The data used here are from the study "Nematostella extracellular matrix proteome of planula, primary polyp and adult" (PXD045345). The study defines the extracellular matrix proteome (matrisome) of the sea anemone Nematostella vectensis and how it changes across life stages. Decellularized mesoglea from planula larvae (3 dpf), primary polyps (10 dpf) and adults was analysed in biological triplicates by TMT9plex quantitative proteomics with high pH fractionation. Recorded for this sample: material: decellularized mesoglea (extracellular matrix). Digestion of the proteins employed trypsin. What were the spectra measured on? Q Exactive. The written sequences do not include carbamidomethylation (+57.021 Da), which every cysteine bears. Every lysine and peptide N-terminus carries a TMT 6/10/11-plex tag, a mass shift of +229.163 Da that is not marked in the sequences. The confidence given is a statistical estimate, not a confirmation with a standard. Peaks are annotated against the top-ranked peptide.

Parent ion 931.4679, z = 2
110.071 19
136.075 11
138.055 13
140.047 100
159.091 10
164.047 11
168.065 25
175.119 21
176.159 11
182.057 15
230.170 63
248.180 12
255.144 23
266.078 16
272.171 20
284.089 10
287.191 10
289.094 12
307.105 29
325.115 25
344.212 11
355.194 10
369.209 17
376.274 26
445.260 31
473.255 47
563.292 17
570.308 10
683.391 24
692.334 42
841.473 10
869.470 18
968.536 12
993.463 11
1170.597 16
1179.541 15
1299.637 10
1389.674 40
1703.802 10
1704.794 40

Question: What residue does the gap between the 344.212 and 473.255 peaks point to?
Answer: The interval measures 129.043 and matches glutamate (E), residue mass 129.043.

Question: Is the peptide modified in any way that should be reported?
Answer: No.

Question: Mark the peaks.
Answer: Imm-Y = 136.075; Imm-W = 159.091; y1+ = 175.119; intact tag = 230.170; y2-NH3+ = 255.144; y2+ = 272.171; b1+ = 287.191; b2+ = 344.212; a3+ = 445.260; b3+ = 473.255; y4+ = 563.292; b4+ = 570.308; b5+ = 683.391; y5+ = 692.334; a6+ = 841.473; b6+ = 869.470; b7+ = 968.536; y8+ = 993.463; b9+ = 1170.597; y9+ = 1179.541; b10+ = 1299.637; y11+ = 1389.674

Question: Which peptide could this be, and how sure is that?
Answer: {"GGEPLWVSDEYQPR": 0.99}